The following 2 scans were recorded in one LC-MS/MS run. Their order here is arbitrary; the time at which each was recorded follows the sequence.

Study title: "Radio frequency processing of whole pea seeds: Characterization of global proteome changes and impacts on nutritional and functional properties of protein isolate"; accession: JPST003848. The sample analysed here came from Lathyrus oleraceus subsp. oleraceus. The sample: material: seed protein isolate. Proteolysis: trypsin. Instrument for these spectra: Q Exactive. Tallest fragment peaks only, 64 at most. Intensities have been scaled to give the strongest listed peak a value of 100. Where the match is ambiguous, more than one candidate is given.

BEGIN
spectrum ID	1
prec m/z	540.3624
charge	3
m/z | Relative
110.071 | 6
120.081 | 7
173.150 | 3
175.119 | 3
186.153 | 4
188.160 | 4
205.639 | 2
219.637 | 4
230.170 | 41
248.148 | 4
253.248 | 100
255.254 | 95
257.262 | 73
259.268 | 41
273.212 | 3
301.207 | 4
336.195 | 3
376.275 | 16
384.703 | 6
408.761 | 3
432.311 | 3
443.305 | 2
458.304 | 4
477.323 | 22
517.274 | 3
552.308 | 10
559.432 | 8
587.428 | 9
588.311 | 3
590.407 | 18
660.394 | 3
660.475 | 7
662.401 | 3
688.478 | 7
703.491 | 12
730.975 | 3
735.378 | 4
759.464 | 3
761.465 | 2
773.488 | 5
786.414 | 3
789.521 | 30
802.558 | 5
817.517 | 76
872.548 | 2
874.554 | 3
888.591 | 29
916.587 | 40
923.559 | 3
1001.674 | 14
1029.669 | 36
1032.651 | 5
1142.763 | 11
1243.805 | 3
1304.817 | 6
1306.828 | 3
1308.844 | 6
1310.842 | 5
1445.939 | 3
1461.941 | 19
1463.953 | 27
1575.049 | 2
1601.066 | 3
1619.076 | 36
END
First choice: (+229.16)-K(+229.16)TEVLLTK(+229.16) [0.99]
Peak labels:
mz,ion
376.275,y1
477.323,y2
590.407,y3
703.491,y4
802.558,y5
1032.651,y7
587.428,b1
688.478,b2
817.517,b3
916.587,b4
1029.669,b5
1142.763,b6
1243.805,b7
559.432,a1
660.475,a2
789.521,a3
888.591,a4
1001.674,a5
1619.076,parent
230.170,intact tag
Eluted at 45.0 min

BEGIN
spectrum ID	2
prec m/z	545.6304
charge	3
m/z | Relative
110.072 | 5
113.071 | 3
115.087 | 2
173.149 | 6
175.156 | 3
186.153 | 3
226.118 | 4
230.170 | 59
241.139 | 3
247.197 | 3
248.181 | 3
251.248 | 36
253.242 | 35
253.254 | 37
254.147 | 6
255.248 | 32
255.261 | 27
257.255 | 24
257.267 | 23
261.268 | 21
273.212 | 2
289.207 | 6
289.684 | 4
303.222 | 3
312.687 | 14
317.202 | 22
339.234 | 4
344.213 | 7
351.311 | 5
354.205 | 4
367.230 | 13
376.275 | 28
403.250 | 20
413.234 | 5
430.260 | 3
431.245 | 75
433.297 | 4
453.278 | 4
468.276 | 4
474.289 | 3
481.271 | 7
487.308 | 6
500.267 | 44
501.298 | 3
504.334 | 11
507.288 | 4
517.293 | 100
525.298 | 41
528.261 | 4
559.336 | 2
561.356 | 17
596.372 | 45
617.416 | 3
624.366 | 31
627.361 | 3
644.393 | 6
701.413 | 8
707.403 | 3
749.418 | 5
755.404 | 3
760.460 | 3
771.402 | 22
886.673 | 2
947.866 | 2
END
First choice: (+229.16)-HTGVM(+15.99)VGM(+15.99)GQK(+229.16) [0.99]
Peak labels:
mz,ion
376.275,y1
504.334,y2
561.356,y3
367.230,b1
468.276,b2
525.298,b3
624.366,b4
312.687,b4++
771.402,b5
487.308,y2-NH3
644.393,y4-CH4SO
701.413,y5-CH4SO
507.288,b3-H2O
254.147,b3-H2O++
707.403,b5-CH4SO
339.234,a1
596.372,a4
110.072,immonium H
230.170,intact tag
Eluted at 35.3 min